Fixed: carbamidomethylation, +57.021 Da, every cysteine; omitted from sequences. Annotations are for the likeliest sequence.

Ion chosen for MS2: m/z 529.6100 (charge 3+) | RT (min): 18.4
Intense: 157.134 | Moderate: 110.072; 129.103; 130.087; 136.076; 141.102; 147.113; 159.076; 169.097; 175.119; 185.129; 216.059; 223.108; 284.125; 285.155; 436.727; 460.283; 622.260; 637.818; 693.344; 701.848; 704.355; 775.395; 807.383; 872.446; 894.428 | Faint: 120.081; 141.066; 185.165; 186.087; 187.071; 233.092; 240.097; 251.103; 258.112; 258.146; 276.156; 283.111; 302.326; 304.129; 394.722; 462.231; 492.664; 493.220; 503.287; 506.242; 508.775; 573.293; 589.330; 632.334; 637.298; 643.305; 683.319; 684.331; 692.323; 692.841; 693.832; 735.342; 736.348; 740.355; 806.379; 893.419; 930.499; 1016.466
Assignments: 157.134 (a_2+), 175.119 (y_1+), 185.129 (b_2+), 394.722 (y_6++), 503.287 (y_4+), 508.775 (y_8++), 573.293 (y_9++), 632.334 (y_5+), 637.818 (y_10++), 692.841 (y_11-H2O++), 693.344 (y_11-NH3++), 701.848 (y_11++)
Assignment: AIQEEIDREKAER
Chance of being right: 0.99
Mods: none
Formula: C65H111N21O25
Calculated mass: 1585.8060 Da
Error: +1.4 ppm
Explained intensity: 26%
Likely also present: DAPADETAIR (2+, m/z 529.76): 187.071 (b_2+), 284.125 (b_3+), 460.283 (y_4+), 589.330 (y_5+), 704.355 (y_6+), 775.395 (y_7+), 872.446 (y_8+)

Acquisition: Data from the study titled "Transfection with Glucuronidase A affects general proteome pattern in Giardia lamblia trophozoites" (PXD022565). Taxonomy: Giardia duodenalis assemblage B. The sample: strain: WBC6; material: trophozoites; genotype: wild type (untransfected); medium: modified TYI-S-33. The protease here was trypsin. Fragmentation by HCD; spectra measured on Q Exactive HF.